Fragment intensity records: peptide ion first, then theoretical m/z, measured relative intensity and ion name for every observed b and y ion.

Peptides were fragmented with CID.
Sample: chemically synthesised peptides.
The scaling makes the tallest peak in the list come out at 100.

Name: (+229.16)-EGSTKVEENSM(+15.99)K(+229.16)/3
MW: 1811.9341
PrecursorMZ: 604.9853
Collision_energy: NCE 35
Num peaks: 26
262.159 8 y2++
305.675 12 y3++
359.213 15 b1
362.697 15 y4++
366.708 12 b5++
376.276 100 y1
416.234 31 b2
427.218 12 y5++
480.764 23 b7++
491.739 35 y6++
503.266 12 b3
523.311 85 y2
541.273 50 y7++
545.285 27 b8++
610.343 27 y3
645.822 23 b10++
655.845 4 y9++
724.386 62 y4
727.872 12 y11++
732.409 19 b5
831.477 15 b6
853.429 46 y5
960.520 19 b7
982.471 23 y6
1081.540 4 y7
1089.562 8 b8

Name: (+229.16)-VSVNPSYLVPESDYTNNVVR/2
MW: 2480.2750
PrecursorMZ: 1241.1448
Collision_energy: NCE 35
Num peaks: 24
416.271 6 b2
487.299 4 y4
515.339 8 b3
601.342 3 y5
629.382 30 b4
702.389 2 y6
726.435 3 b5
813.467 5 b6
865.453 33 y7
976.530 16 b7
980.480 3 y8
1067.512 13 y9
1089.614 38 b8
1188.683 72 b9
1196.554 2 y10
1293.607 100 y11
1392.675 19 y12
1414.778 4 b11
1505.759 12 y13
1616.837 12 b13
1668.823 5 y14
1755.855 3 y15
1852.908 22 y16
1966.950 9 y17

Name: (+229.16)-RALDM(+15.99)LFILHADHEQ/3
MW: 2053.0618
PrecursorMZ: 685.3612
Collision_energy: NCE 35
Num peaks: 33
343.213 63 b4++
368.654 3 y6++
413.178 20 y3
416.731 10 b5++
425.196 3 y7++
457.308 7 b2
473.273 10 b6++
481.738 13 y8++
528.205 17 y4
546.807 47 b7++
555.272 20 y9++
570.393 13 b3
599.242 37 y5
603.349 50 b8++
611.814 17 y10++
659.891 40 b9++
728.421 37 b10++
736.301 27 y6
763.939 17 b11++
799.388 23 y13++
821.453 100 b12++
832.455 10 b5
834.906 13 y14++
849.385 27 y7
889.982 23 b13++
945.539 10 b6
954.504 33 b14++
962.469 10 y8
1092.607 7 b7
1109.537 3 y9
1205.691 7 b8
1318.775 7 b9
1369.657 10 y11